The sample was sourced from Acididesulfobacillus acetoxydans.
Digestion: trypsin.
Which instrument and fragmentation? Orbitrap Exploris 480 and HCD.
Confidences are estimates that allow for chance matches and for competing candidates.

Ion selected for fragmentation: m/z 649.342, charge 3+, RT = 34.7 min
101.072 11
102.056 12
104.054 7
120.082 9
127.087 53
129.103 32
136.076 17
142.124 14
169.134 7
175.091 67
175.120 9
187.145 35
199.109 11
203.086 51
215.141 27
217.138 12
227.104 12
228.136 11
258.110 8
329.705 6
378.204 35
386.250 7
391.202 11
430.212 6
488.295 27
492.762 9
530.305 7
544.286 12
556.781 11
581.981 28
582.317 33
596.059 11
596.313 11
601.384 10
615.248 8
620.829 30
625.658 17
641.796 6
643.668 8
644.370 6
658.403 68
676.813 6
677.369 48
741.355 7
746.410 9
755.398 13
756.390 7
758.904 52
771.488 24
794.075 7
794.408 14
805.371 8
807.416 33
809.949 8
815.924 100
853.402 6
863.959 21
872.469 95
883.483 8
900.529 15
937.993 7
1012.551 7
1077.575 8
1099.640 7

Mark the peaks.
102.056 imm E, 104.054 imm M, 120.082 imm F, 136.076 imm Y, 175.091 a2, 175.120 y1, 203.086 b2, 228.136 LN internal, 378.204 y5++, 391.202 LNY internal, 430.212 b4, 544.286 y12+++, 556.781 y8++, 581.981 y13+++, 582.317 y13+++ 13C, 596.313 b10++, 620.829 y9++, 625.658 y14+++, 643.668 parent-NH3+++, 677.369 y10++, 755.398 y5, 758.904 y11++, 807.416 y12-NH3++, 815.924 y12++, 853.402 y6-NH3, 863.959 y13-NH3++, 872.469 y13++, 937.993 y14++

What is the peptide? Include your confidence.
AMLNYLKELDFNRYR [almost certain, 99%]
Likely co-fragmented peptide: LTPEMEQFKYEVAQEIGIANRK/4 at m/z 649.34, with 215.141 b2, 488.295 y4, 601.384 y5, 658.403 y6, 771.488 y7, 900.529 y8